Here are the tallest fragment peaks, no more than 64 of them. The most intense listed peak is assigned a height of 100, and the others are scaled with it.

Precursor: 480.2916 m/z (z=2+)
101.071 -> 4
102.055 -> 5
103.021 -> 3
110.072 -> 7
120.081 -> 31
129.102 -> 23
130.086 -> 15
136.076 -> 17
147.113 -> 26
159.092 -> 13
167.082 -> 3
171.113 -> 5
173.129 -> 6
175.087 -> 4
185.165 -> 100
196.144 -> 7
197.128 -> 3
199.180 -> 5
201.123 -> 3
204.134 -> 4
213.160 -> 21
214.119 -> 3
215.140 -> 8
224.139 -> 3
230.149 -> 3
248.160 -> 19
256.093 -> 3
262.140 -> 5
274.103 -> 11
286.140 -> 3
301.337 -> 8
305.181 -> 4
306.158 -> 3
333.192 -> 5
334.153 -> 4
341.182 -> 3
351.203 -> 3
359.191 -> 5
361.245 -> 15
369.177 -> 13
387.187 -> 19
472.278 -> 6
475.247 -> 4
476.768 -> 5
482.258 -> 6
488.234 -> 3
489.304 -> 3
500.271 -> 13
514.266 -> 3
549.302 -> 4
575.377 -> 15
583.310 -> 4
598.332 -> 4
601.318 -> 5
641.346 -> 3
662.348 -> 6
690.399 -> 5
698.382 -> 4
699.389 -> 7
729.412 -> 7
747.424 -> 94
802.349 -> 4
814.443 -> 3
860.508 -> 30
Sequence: VLGDTLLTK (prob. 99%)
PTMs: none
Calculated mass: 958.5699 Da
Error: -1.3 ppm
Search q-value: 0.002
Protein match: 1-phosphatidylinositol 4,5-bisphosphate phosphodiesterase gamma-1 (Plcg1, Q62077)
Protein positions: 432-440
Organism: Mus musculus
Neutral mass: 958.569 Da
Stretches of unproven order: T5-L6
Identified fragments: y1 (147.113), y2 (248.160), y3 (361.245), y5 (575.377), y6 (690.399), y7 (747.424), y8 (860.508), b2 (213.160), y1-H2O (129.102), y1-NH3 (130.086), y2-H2O (230.149), y7-H2O (729.412), a2 (185.165), internal LG (171.113), internal TL-H2O (197.128), internal TL (215.140), internal GDT-H2O (256.093), internal GDT (274.103), internal LGD (286.140), internal LGDT (387.187)

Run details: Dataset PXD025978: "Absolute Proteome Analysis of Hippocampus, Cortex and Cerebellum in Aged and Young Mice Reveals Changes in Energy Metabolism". The sample under study is from Mus musculus. Sample conditions: strain: C57BL/10J; extract: SDS lysate, MED FASP LysC and trypsin digest. Digest: trypsin. Spectra from Q Exactive HF, fragmentation method HCD.